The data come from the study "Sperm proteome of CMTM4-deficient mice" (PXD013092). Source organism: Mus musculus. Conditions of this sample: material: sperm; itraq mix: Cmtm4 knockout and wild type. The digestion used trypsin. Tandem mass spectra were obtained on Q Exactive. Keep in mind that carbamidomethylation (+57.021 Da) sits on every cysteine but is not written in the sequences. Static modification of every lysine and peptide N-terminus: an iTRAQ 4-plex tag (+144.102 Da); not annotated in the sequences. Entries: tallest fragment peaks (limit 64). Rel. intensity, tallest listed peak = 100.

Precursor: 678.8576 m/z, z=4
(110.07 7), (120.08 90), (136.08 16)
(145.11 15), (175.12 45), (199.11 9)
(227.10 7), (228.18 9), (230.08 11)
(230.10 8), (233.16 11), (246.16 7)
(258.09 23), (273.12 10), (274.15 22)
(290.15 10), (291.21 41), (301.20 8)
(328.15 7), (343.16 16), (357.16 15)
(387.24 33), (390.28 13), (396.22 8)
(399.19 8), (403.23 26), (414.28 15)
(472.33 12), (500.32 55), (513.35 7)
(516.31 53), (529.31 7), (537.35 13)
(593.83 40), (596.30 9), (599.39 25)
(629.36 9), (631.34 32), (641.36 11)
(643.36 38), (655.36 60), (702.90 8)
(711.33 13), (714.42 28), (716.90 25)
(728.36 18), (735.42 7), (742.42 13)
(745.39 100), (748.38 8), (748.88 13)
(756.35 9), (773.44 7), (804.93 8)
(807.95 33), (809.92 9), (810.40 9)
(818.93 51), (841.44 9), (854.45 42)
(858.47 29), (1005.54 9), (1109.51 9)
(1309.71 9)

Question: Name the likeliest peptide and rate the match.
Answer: ELLVDCYKPTEAFINDLLDR
Match confidence: 0.99
Other possibilities: none found

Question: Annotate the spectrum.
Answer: 120.08 -> imm(F) | 136.08 -> imm(Y) | 145.11 -> tag ion | 175.12 -> y1 | 199.11 -> int. PT | 230.08 -> int. ND | 246.16 -> a1 | 273.12 -> y2-NH3 | 274.15 -> b1 | 290.15 -> y2 | 328.15 -> int. PTE | 343.16 -> int. IND | 387.24 -> b2 | 399.19 -> int. PTEA | 403.23 -> y3 | 472.33 -> a3 | 500.32 -> b3 | 516.31 -> y4 | 596.30 -> int. CYK | 599.39 -> b4 | 631.34 -> y5 | 655.36 -> b8++ | 711.33 -> int. DCYK | 714.42 -> b5 | 728.36 -> y6-NH3 | 745.39 -> y6 | 809.92 -> b11-H2O++ | 818.93 -> b11++ | 841.44 -> y7-NH3 | 854.45 -> b12++ | 858.47 -> y7 | 1005.54 -> y8 | 1309.71 -> b8

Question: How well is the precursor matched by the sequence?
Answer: m/z calculated: 678.8594. Resulting error: -2.6 ppm.

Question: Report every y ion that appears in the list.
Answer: y1, y2, y3, y4, y5, y6, y7 and y8.

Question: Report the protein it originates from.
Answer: Protein phosphatase 1 regulatory subunit 14 (Ppp1r14bl, Q14BX6), residues 121 to 140.